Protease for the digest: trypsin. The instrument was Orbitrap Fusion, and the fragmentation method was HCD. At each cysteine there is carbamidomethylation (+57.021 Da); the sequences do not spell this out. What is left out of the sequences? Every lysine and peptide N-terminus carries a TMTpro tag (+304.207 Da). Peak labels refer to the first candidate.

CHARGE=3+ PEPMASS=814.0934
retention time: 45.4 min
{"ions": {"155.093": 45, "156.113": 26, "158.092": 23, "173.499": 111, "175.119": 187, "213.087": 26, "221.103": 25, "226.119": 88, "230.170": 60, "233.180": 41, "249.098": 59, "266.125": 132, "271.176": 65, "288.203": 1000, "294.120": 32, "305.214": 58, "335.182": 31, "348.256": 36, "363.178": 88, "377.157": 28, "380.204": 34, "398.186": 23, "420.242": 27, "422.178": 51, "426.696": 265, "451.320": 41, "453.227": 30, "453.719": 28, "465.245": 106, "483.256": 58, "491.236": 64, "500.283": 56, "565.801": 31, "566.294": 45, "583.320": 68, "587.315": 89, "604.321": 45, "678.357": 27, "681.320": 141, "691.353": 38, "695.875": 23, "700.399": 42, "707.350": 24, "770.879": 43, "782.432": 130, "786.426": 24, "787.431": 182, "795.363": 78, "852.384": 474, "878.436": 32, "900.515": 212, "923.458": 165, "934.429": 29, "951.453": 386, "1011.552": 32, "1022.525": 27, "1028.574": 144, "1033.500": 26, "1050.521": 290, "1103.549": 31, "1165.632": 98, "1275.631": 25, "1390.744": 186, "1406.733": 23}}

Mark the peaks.
175.119 = y1 +R | 288.203 = y2 +I | 500.283 = y4 +PD | 587.315 = y5 +S | 700.399 = y6 +I | 787.431 = y7 +S | 900.515 = y8 +L | 1028.574 = y9 +Q | 1165.632 = y10 +H | 583.320 = y10²⁺ | 1390.744 = y12 +PQ | 695.875 = y12²⁺ | 465.245 = b1 +C | 566.294 = b2 +T | 681.320 = b3 +D | 795.363 = b4 +N | 852.384 = b5 +G | 951.453 = b6 +V | 1050.521 = b7 +V | 1275.631 = b9 +PQ | 770.879 = b11²⁺ +HQ | 158.092 = y1-NH3 | 271.176 = y2-NH3 | 483.256 = y4-NH3 | 1011.552 = y9-NH3 | 786.426 = y14-NH3²⁺ | 934.429 = b6-NH3 | 1033.500 = b7-NH3 | 923.458 = a6 | 1022.525 = a7 | 213.087 = int(PD) | 226.119 = int(PQ) | 266.125 = int(QH) | 363.178 = int(PQH) | 491.236 = int(PQHQ) | 604.321 = int(PQHQL) | 691.353 = int(PQHQLS) | 305.214 = tag ion

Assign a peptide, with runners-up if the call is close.
CTDNGVVPQHQLSISPDIR
Posterior probability: 99%
Runners-up: none close

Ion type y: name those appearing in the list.
y1, y2, y4, y5, y6, y7, y8, y9, y10 and y12.

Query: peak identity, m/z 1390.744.
You are looking at y12 at m/z 1390.744, which corresponds to the last 12 residues (PQHQLSISPDIR), charge 1+.